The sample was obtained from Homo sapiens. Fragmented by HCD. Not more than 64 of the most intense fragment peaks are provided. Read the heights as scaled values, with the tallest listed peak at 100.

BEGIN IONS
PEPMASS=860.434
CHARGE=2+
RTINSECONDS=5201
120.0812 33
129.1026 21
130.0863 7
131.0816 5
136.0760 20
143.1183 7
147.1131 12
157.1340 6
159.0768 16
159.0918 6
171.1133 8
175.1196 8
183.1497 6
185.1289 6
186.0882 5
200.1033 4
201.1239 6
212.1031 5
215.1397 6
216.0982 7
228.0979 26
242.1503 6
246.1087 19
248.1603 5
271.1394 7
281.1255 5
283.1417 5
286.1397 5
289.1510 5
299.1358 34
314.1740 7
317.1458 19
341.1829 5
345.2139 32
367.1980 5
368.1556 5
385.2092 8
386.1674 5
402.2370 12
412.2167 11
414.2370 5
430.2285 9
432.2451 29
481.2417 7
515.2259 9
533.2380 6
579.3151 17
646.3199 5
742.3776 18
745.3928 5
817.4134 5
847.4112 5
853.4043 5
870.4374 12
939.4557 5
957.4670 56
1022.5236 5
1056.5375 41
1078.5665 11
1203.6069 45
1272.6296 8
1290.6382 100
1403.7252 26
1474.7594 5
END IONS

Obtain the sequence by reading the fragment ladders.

From precursor m/z 860.434 and charge 2+, the neutral mass comes to 1718.853 Da.

With water plus a proton (19.018) as the starting point, the y ladder from the C-terminus reads:
y1 147.1131: +128.0953 = K
y2 248.1603: +101.0472 = T
y3 345.2139: +97.0536 = P
y4 432.2451: +87.0312 = S
y5 579.3151: +147.0700 = F
y6 742.3776: +163.0625 = Y
y7 870.4374: +128.0598 = Q
y8 957.4670: +87.0296 = S
y9 1056.5375: +99.0705 = V
y10 1203.6069: +147.0694 = F
y11 1290.6382: +87.0313 = S
y12 1403.7252: +113.0870 = L/I
y13 1474.7594: +71.0342 = A
What remains between the final y ion and the whole peptide (MH+)? 245.10 = a gap that could be M + N

We read the b series from the N-terminus, starting from a proton (1.007):
b2 159.0768: +158.0695 = a gap that could be A + S, or G + T
b3 246.1087: +87.0319 = S
b4 317.1458: +71.0371 = A
b5 430.2285: +113.0827 = L/I

Reading, N- to C-terminus: [gap 158.0695]SALSFVSQYFSPTK (unresolved stretches are given as masses). L is written for L/I.

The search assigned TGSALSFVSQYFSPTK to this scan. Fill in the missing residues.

158.0695 = TG (calculated 158.069)
Its calculated mass is 1718.852 Da, and the precursor gives 1718.853.

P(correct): 0.99
Peak labels: 147.1131 [y1] | 248.1603 [y2] | 345.2139 [y3] | 432.2451 [y4] | 579.3151 [y5] | 742.3776 [y6] | 870.4374 [y7] | 957.4670 [y8] | 1056.5375 [y9] | 1203.6069 [y10] | 1290.6382 [y11] | 1403.7252 [y12] | 1474.7594 [y13] | 159.0768 [b2] | 246.1087 [b3] | 317.1458 [b4] | 430.2285 [b5] | 129.1026 [y1-H2O] | 130.0863 [y1-NH3] | 414.2370 [y4-H2O] | 853.4043 [y7-NH3] | 939.4557 [y8-H2O] | 1272.6296 [y11-H2O] | 228.0979 [b3-H2O] | 299.1358 [b4-H2O] | 412.2167 [b5-H2O] | 646.3199 [b7-H2O] | 745.3928 [b8-H2O] | 131.0816 [a2] | 289.1510 [a4] | 402.2370 [a5] | 157.1340 [int(AL-CO)] | 185.1289 [int(AL)] | 201.1239 [int(LS)] | 216.0982 [int(SQ)] | 286.1397 [int(SPT)] | 120.0812 [imm. F] | 136.0760 [imm. Y]